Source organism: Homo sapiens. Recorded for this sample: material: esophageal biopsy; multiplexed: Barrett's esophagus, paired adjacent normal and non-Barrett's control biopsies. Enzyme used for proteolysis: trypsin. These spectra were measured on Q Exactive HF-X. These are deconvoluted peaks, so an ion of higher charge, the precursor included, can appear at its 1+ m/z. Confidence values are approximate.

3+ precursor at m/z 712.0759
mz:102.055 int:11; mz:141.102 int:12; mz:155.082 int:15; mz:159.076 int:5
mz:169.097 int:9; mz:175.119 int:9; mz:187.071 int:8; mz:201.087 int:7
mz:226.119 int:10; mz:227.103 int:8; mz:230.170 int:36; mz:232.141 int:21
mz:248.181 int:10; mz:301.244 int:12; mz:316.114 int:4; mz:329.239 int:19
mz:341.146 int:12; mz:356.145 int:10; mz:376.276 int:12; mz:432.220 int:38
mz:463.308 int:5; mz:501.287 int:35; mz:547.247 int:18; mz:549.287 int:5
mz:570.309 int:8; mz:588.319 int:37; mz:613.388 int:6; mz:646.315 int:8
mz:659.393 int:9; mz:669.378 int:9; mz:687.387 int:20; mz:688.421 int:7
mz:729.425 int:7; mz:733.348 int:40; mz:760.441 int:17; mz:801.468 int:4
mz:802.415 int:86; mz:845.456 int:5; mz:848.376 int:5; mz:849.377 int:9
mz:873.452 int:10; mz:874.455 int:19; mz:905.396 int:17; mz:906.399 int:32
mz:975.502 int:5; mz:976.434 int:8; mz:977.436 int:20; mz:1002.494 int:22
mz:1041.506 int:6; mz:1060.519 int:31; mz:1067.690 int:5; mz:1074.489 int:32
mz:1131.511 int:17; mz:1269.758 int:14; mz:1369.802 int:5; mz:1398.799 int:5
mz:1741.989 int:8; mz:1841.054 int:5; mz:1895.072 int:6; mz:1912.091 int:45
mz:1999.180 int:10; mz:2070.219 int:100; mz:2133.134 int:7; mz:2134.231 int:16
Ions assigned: 376.276: y1, 329.239: b1, 613.388: b4, 1067.690: b6, 1269.758: b8, 1398.799: b9, 801.468: y5-64, 1741.989: y12-64, 301.244: a1, 102.055: immonium E, 230.170: tag ion
Proposed sequence: (tmt)-VLGNPK(tmt)SDEM(ox)NVK(tmt) - probable
PTMs: a TMT 6/10/11-plex tag on the N-terminus, a TMT 6/10/11-plex tag on K6, oxidation on M10 and a TMT 6/10/11-plex tag on K13; Formula: C84[13C]12H163N20[15N]3O28S; Calculated monoisotopic mass: 2133.2072 Da; Mass error: -0.6 ppm; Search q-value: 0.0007; Residues the ladder does not order: L2-N4, P5-K6, S7-D8, M10-V12